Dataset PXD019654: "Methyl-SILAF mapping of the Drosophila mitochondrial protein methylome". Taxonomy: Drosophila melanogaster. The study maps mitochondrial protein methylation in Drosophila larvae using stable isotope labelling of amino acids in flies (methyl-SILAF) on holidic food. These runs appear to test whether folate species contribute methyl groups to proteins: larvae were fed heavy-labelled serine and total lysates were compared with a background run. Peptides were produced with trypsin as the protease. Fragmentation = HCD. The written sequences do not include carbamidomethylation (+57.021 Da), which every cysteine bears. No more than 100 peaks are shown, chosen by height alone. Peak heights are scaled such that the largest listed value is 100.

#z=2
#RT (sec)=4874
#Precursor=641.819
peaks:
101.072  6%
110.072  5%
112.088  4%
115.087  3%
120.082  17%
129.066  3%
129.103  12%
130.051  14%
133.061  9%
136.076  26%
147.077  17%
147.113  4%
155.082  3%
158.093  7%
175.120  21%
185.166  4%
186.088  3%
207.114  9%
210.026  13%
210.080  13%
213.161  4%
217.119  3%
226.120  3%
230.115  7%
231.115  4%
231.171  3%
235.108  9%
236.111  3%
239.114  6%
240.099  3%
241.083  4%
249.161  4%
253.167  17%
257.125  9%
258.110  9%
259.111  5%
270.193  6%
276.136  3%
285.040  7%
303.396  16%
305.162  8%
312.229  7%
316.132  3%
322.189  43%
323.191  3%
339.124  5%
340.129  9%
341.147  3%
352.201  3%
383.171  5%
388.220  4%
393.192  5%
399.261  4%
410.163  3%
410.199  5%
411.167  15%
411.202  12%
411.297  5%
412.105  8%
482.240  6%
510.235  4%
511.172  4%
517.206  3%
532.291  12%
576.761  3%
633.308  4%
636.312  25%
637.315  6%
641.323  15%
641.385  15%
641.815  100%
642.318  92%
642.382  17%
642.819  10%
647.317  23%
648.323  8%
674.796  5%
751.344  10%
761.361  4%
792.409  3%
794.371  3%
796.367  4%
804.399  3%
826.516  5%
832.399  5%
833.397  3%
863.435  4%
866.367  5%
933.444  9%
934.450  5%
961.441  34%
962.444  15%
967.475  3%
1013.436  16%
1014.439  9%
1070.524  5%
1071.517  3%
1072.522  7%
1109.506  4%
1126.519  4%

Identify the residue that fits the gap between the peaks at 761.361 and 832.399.
Peak-to-peak difference 71.038; matches alanine (A), residue mass 71.037.

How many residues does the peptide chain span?
It has 10 residues.

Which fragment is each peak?
| m/z | ion |
|---|---|
| 175.12 | y1 +R |
| 322.19 | y2 +F |
| 636.31 | y5 +NAE |
| 751.34 | y6 +D |
| 866.37 | y7 +D |
| 1013.44 | y8 +F |
| 270.19 | b2 +LR |
| 532.29 | b4 +FD |
| 647.32 | b5 +D |
| 761.36 | b6 +N |
| 832.40 | b7 +A |
| 961.44 | b8 +E |
| 158.09 | y1-NH3 |
| 305.16 | y2-NH3 |
| 576.76 | y9-NH3++ |
| 253.17 | b2-NH3 |
| 804.40 | a7 |
| 933.44 | a8 |
| 633.31 | precursor-NH3++ |
| 641.82 | precursor++ |
| 112.09 | Imm-R-NH3 |
| 120.08 | Imm-F |
| 323.19 | y2 13C |
| 637.32 | y5 13C |
| 642.32 | precursor++ 13C |
| 642.82 | precursor++ 13C2 |
| 648.32 | b5 13C |
| 833.40 | b7 13C |
| 934.45 | a8 13C |
| 962.44 | b8 13C |
| 1014.44 | y8 13C |

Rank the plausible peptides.
LRFDDNAEFR
Reliability: 0.90

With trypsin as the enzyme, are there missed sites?
Number missed: 1, directly after R2.